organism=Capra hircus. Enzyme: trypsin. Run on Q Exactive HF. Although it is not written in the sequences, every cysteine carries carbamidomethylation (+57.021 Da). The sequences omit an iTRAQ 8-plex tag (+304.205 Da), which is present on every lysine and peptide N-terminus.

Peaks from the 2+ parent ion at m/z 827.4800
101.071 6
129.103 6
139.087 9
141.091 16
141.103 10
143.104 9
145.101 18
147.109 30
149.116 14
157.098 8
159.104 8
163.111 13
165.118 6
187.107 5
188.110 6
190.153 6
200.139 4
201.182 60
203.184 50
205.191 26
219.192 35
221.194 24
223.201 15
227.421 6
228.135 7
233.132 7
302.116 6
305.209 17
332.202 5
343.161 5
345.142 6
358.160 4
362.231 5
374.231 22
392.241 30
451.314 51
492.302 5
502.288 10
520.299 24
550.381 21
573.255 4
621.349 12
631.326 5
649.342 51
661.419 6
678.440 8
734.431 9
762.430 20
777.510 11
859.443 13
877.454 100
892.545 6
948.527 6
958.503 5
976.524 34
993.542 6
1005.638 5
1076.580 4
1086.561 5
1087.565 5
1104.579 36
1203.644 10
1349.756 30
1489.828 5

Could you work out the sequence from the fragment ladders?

The precursor ion (m/z 827.4800, charge 2+) has a neutral mass of 1652.945 Da.

The y ladder begins at 19.018 (water plus a proton) and is read from the C-terminus:
y1 451.314: +432.296 = K(+304.21)
y2 550.381: +99.067 = V
y3 678.440: +128.059 = Q
y4 777.510: +99.070 = V
y5 892.545: +115.035 = D
y6 1005.638: +113.093 = L/I
End of the y ladder to MH+: 648.31 = an unresolved gap

The b series goes from the N-terminus, and its starting value is a proton (1.007):
b1 392.241: +391.234 = S with the terminal +304.21
b2 520.299: +128.058 = Q
b3 649.342: +129.043 = E
b4 762.430: +113.088 = L/I
b5 877.454: +115.024 = D
b6 976.524: +99.070 = V
b7 1104.579: +128.055 = Q
b8 1203.644: +99.065 = V
Last b -> MH+ - H2O (whole peptide): 432.30 = K(+304.21)

The spectrum is assigned to SQELDVQVK, calculated mass 1652.956 Da. The steps do not tell L from I, so the letters chosen there are not shown by the ladders.

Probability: 99%
Labelled peaks: 101.071 is immonium Q; 200.139 is int. VQ-CO; 228.135 is int. VQ; 305.209 is tag ion; 343.161 is int. DVQ; 358.160 is int. ELD; 392.241 is b1+; 451.314 is y1+; 492.302 is a2+; 502.288 is b2-H2O+; 520.299 is b2+; 550.381 is y2+; 621.349 is a3+; 631.326 is b3-H2O+; 649.342 is b3+; 661.419 is y3-NH3+; 678.440 is y3+; 734.431 is a4+; 762.430 is b4+; 777.510 is y4+; 859.443 is b5-H2O+; 877.454 is b5+; 892.545 is y5+; 948.527 is a6+; 958.503 is b6-H2O+; 976.524 is b6+; 1005.638 is y6+; 1076.580 is a7+; 1086.561 is b7-H2O+; 1087.565 is b7-NH3+; 1104.579 is b7+; 1203.644 is b8+